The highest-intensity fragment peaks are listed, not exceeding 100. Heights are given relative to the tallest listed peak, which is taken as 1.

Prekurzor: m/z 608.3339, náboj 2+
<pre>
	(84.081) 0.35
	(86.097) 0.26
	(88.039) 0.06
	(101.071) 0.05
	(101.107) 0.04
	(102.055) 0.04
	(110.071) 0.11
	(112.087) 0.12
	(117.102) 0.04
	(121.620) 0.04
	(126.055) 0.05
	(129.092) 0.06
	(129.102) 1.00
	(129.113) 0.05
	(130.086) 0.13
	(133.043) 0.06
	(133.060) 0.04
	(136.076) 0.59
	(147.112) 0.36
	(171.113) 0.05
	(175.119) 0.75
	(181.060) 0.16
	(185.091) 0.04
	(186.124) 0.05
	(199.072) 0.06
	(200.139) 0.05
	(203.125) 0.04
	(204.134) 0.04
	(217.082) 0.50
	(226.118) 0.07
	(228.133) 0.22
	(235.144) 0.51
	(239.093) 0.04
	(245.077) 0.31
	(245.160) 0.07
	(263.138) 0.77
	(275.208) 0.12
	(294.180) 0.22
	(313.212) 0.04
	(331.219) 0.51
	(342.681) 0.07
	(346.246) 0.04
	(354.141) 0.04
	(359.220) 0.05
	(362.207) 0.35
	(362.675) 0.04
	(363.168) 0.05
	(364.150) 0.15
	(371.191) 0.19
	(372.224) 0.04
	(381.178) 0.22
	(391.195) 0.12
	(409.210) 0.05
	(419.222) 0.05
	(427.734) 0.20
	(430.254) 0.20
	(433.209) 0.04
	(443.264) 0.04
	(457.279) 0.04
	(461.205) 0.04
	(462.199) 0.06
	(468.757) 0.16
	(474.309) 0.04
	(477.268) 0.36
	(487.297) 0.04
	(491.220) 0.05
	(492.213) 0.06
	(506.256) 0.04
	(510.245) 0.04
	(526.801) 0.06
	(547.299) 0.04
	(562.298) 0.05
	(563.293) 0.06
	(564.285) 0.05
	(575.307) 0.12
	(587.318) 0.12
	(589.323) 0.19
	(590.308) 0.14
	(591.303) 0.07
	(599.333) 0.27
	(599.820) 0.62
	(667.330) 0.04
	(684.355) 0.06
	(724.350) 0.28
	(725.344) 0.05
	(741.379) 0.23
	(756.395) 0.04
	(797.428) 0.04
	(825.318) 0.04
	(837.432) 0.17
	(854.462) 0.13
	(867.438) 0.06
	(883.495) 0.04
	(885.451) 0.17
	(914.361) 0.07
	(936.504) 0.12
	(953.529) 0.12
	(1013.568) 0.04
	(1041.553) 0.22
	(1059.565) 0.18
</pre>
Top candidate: YVVLGHSERR - about even, 50%; else YVVIGHSERR - about even, 50%
The sequence fits with Ile and with Leu.
Measured neutral mass: 1214.653 Da
Marked peaks (first sequence): 175.119: y1 +R; 331.219: y2 +R; 547.299: y4 +SE; 684.355: y5 +H; 342.681: y5++; 741.379: y6 +G; 371.191: y6++; 854.462: y7 +L; 427.734: y7++; 953.529: y8 +V; 477.268: y8++; 526.801: y9++ +V; 263.138: b2 +YV; 362.207: b3 +V; 756.395: b7; 885.451: b8 +E; 1041.553: b9 +R; 313.212: y2-H2O; 667.330: y5-NH3; 724.350: y6-NH3; 362.675: y6-NH3++; 837.432: y7-NH3; 419.222: y7-NH3++; 936.504: y8-NH3; 468.757: y8-NH3++; 457.279: b4-H2O; 867.438: b8-H2O; 235.144: a2; 599.333: parent-H2O++; 599.820: parent-NH3++; 171.113: internal-LG; 199.072: internal-SE-H2O; 217.082: internal-SE; 354.141: internal-HSE; 510.245: internal-HSER; 86.097: Imm-L/I; 102.055: Imm-E; 110.071: Imm-H; 112.087: Imm-R-NH3; 129.113: Imm-R; 136.076: Imm-Y

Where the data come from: The protease used was trypsin.